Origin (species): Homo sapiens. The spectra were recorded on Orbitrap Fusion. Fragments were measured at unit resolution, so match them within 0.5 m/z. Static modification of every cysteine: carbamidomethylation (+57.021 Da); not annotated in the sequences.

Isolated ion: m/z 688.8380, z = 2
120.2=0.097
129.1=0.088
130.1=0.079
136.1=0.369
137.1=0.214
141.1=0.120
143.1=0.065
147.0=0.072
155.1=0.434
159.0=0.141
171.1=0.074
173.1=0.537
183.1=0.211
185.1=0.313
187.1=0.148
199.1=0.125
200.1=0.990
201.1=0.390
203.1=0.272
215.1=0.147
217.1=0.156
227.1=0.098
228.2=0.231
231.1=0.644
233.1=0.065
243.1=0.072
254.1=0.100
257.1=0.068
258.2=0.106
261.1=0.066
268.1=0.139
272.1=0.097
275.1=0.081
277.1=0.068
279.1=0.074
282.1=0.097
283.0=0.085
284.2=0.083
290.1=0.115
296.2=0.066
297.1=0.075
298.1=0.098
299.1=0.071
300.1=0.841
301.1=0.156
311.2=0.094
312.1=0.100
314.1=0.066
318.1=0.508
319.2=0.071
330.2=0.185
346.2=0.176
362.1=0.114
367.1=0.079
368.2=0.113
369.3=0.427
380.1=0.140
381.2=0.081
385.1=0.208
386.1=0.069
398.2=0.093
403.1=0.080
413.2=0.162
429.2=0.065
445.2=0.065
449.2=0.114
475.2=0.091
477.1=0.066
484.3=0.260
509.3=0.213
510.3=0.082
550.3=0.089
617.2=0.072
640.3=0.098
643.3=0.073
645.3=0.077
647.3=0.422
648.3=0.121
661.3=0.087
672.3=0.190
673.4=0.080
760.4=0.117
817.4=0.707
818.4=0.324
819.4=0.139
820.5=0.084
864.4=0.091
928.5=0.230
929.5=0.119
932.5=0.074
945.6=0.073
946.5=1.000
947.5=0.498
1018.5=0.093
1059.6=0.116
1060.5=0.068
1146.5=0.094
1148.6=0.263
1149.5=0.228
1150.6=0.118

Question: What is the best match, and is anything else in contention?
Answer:
1. DDSIEGIYDTLK[+8.0142] (confidence 99%)

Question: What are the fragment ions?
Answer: {"136.1": "imm(Y)", "155.1": "y1", "203.1": "a2", "231.1": "b2", "268.1": "y2", "290.1": "a3", "300.1": "b3-H2O", "318.1": "b3", "369.3": "y3", "403.1": "a4", "413.2": "b4-H2O", "484.3": "y4", "617.2": "b6", "647.3": "y5", "648.3": "y5+i", "760.4": "y6", "817.4": "y7", "818.4": "y7+i", "928.5": "y8-H2O", "946.5": "y8", "947.5": "y8+i", "1059.6": "y9", "1060.5": "y9+i", "1146.5": "y10"}

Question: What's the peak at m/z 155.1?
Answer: The peak at m/z 155.1 is y1: the last residue (K), charge 1+.

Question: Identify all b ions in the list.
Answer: b2, b3 and b6.

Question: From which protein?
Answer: Ribonucleoside-diphosphate reductase large subunit (RRM1, P23921), residues 225 to 236.

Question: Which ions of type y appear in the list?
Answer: y1, y2, y3, y4, y5, y6, y7, y8, y9 and y10.